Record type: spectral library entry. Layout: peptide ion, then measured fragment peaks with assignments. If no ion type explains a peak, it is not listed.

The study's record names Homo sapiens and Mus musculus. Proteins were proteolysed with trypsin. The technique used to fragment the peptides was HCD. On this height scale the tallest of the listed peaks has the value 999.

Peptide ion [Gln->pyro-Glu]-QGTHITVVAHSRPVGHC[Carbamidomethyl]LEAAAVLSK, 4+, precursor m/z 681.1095
mz:110.071 | intensity:471 | ion:imm(H)
mz:129.102 | intensity:507 | ion:y1-H2O
mz:130.086 | intensity:220 | ion:y1-NH3
mz:133.043 | intensity:253 | ion:imm(C(cam))
mz:147.113 | intensity:509 | ion:y1
mz:215.139 | intensity:142 | ion:y4-NH3²⁺
mz:216.135 | intensity:174 | ion:y2-H2O
mz:234.145 | intensity:805 | ion:y2
mz:243.134 | intensity:179 | ion:internal LE
mz:347.229 | intensity:294 | ion:y3
mz:379.173 | intensity:179 | ion:a4
mz:407.166 | intensity:542 | ion:b4
mz:492.255 | intensity:219 | ion:a5
mz:520.249 | intensity:243 | ion:b5
mz:554.291 | intensity:270 | ion:b16³⁺
mz:607.637 | intensity:927 | ion:b17³⁺
mz:621.295 | intensity:122 | ion:b6
mz:635.841 | intensity:122 | ion:b12²⁺
mz:645.331 | intensity:266 | ion:b18³⁺
mz:659.413 | intensity:467 | ion:y7
mz:668.033 | intensity:123 | ion:y19³⁺
mz:676.607 | intensity:239 | ion:parent-H2O⁴⁺
mz:676.855 | intensity:497 | ion:parent-NH3⁴⁺
mz:677.108 | intensity:358 | ion:parent-NH3⁴⁺+i
mz:688.347 | intensity:999 | ion:b19³⁺
mz:712.027 | intensity:770 | ion:b20³⁺
mz:720.364 | intensity:194 | ion:b7
mz:734.733 | intensity:458 | ion:y21³⁺
mz:735.702 | intensity:943 | ion:b21³⁺
mz:759.382 | intensity:772 | ion:b22³⁺
mz:762.409 | intensity:315 | ion:b15²⁺
mz:772.423 | intensity:163 | ion:y22³⁺
mz:788.455 | intensity:717 | ion:y8
mz:819.433 | intensity:168 | ion:b8
mz:830.931 | intensity:630 | ion:b16²⁺
mz:901.533 | intensity:394 | ion:y9
mz:916.479 | intensity:141 | ion:y17²⁺
mz:952.012 | intensity:133 | ion:y18²⁺
mz:1061.568 | intensity:145 | ion:y10
mz:1138.571 | intensity:201 | ion:b22²⁺
mz:1188.127 | intensity:121 | ion:b23²⁺
Reliability: firm, 99%

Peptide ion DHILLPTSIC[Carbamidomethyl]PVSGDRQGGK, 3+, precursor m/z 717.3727
mz:110.072 | intensity:213 | ion:imm(H)
mz:129.102 | intensity:351 | ion:y1-H2O
mz:130.086 | intensity:126 | ion:y1-NH3
mz:133.043 | intensity:281 | ion:imm(C(cam))
mz:147.113 | intensity:271 | ion:y1
mz:183.113 | intensity:250 | ion:internal SI-H2O
mz:201.124 | intensity:666 | ion:internal SI
mz:253.093 | intensity:756 | ion:b2
mz:366.177 | intensity:524 | ion:b3
mz:430.236 | intensity:127 | ion:b8-H2O²⁺
mz:479.260 | intensity:387 | ion:b4
mz:500.762 | intensity:245 | ion:y10²⁺
mz:580.779 | intensity:155 | ion:y11²⁺
mz:592.345 | intensity:420 | ion:b5
mz:731.366 | intensity:108 | ion:y14²⁺
mz:779.885 | intensity:896 | ion:y15²⁺
mz:804.396 | intensity:487 | ion:y8
mz:836.429 | intensity:204 | ion:y16²⁺
mz:859.466 | intensity:171 | ion:b8-H2O
mz:892.966 | intensity:165 | ion:y17²⁺
mz:903.467 | intensity:187 | ion:y9
mz:949.521 | intensity:120 | ion:y18²⁺
mz:1000.517 | intensity:999 | ion:y10
mz:1160.546 | intensity:374 | ion:y11
Reliability: firm, 99%

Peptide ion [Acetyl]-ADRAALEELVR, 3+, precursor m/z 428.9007
mz:158.093 | intensity:137 | ion:y1-NH3
mz:175.119 | intensity:514 | ion:y1
mz:274.187 | intensity:258 | ion:y2
mz:385.185 | intensity:178 | ion:b3
mz:387.272 | intensity:346 | ion:y3
mz:456.222 | intensity:353 | ion:b4
mz:499.262 | intensity:287 | ion:a5
mz:516.312 | intensity:588 | ion:y4
mz:527.254 | intensity:999 | ion:b5
mz:627.348 | intensity:155 | ion:y5-H2O
mz:640.341 | intensity:575 | ion:b6
mz:645.358 | intensity:432 | ion:y5
Reliability: firm, 99%